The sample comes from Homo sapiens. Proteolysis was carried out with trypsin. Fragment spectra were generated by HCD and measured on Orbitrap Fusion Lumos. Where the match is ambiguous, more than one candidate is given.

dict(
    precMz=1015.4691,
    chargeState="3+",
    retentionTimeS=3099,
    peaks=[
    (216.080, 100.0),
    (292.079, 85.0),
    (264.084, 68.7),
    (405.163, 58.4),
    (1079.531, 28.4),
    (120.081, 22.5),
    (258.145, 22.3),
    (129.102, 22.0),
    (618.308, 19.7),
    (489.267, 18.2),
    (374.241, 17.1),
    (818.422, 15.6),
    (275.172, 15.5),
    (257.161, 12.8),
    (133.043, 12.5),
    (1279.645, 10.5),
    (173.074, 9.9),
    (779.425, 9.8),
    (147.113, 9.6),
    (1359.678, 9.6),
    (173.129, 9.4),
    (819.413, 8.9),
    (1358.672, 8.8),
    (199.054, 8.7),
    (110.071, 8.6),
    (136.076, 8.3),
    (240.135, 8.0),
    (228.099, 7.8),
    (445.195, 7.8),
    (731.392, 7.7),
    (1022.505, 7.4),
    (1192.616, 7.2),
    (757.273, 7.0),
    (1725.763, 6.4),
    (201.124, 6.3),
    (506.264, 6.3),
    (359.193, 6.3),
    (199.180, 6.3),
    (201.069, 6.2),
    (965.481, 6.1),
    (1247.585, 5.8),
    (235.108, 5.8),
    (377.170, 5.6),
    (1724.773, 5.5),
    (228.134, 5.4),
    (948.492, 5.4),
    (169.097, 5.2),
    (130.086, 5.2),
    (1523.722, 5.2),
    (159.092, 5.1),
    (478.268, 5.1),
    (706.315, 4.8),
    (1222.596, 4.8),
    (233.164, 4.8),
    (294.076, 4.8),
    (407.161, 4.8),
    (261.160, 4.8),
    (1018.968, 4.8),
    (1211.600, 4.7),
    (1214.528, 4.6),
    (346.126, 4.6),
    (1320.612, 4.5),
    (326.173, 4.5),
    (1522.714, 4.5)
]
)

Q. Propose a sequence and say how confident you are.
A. C[+57.0215]MLFSSALVSSHSDNESLGGFSIEDVQK 0.99

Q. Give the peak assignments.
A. {"110.071": "imm(H)", "120.081": "imm(F)", "129.102": "y1-18", "130.086": "y1-17", "133.043": "a1", "147.113": "y1", "173.129": "internal-SL-28", "201.124": "internal-SL", "228.134": "internal-VQ", "233.164": "internal-LF-28", "235.108": "internal-FS", "257.161": "y2-18", "258.145": "y2-17", "261.160": "internal-LF", "264.084": "a2", "275.172": "y2", "292.079": "b2", "359.193": "internal-SSAL", "374.241": "y3", "377.170": "a3", "405.163": "b3", "445.195": "internal-SIED", "489.267": "y4", "618.308": "y5", "731.392": "y6", "818.422": "y7", "965.481": "y8", "1022.505": "y9", "1079.531": "y10", "1192.616": "y11", "1279.645": "y12", "1320.612": "b12", "1522.714": "y14", "1523.722": "y14 M+1", "1724.773": "y16", "1725.763": "y16 M+1"}

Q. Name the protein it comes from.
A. PHD finger protein 6 (PHF6, Q8IWS0), residues 45 to 72.

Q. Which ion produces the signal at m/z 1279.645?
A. m/z 1279.645 is assigned as y12, that is, the last 12 residues (SLGGFSIEDVQK), charge 1+.

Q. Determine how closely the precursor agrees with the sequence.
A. The expected m/z is 1015.4707, making the error -1.6 ppm.